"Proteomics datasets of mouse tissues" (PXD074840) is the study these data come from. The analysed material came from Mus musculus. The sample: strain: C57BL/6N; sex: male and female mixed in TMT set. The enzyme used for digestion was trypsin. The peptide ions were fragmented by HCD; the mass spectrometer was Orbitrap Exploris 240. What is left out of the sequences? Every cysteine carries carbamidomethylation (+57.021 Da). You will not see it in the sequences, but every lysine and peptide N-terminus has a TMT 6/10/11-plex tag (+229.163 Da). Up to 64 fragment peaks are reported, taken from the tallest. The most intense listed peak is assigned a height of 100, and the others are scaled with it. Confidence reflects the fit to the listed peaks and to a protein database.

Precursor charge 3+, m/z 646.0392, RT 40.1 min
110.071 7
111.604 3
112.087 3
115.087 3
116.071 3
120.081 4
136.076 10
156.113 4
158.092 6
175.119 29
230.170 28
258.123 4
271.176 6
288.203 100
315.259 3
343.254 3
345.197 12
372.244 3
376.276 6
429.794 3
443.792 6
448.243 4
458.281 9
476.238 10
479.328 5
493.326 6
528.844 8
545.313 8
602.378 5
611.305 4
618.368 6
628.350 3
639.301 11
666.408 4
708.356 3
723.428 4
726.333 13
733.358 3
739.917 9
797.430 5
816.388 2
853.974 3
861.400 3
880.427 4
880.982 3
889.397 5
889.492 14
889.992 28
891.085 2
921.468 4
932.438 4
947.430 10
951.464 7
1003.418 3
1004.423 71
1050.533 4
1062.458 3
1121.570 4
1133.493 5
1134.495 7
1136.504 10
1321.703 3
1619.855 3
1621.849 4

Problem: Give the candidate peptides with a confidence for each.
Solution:
1. IDKAVAFQNSQTR [0.99]

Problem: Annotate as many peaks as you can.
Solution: 112.087 is Imm-R-17, 120.081 is Imm-F, 158.092 is y1-17, 175.119 is y1, 230.170 is whole tag, 315.259 is a1, 343.254 is b1, 443.792 is b4^2, 458.281 is b2, 476.238 is y8^2, 493.326 is b5^2, 528.844 is b6^2, 602.378 is b7^2, 666.408 is b8^2, 723.428 is b9^2, 733.358 is y6, 739.917 is y11^2, 797.430 is y12^2, 880.427 is y7, 951.464 is y8, 1050.533 is y9, 1121.570 is y10
Another precursor seems to contribute: DMYSYDIR, charge 2, m/z 646.31; its peaks: 288.203 is y2, 639.301 is b3, 726.333 is b4, 816.388 is y6, 889.397 is b5, 947.430 is y7, 1004.423 is b6